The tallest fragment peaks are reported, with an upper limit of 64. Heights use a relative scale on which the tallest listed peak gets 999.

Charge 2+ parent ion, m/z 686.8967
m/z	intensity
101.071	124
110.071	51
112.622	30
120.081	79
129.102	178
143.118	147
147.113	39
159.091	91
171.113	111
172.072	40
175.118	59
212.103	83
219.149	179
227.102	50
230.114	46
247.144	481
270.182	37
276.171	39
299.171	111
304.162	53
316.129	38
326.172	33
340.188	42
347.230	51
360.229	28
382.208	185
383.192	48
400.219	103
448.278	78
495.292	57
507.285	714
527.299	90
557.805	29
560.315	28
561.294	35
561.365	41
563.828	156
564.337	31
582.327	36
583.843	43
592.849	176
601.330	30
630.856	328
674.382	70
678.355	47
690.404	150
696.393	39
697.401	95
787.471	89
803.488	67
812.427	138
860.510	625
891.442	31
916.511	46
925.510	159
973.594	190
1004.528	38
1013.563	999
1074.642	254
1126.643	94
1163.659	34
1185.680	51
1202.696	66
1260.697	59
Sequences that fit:
- VFIPELLKEER: 0.99
Chemical formula: C64H105N15O18 | Calculated monoisotopic mass: 1371.7762 Da | Intensity explained: 40% | Backbone bonds with an ion: 8 of 10 | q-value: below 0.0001 | Protein: Glycosyl transferase family 8 (Amuc_0753, B2UQ54) | Protein positions: 97-107 | Species: Akkermansia muciniphila
Explained peaks:
175.118	y1
304.162	y2
561.294	y4
674.382	y5
787.471	y6
916.511	y7
1013.563	y8
507.285	y8++
1126.643	y9
563.828	y9++
247.144	b2
360.229	b3
219.149	a2
340.188	internal IPE
120.081	imm. F

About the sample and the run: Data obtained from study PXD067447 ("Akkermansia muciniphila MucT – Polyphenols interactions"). Sample origin: Akkermansia muciniphila ATCC BAA-835. Sample conditions: strain: MucT (ATCC BAA-835); material: cells; medium: basal medium; treatment: vehicle control; time: 12 h. The proteins underwent trypsin digestion. MS/MS on Orbitrap Exploris 480, fragmentation by HCD.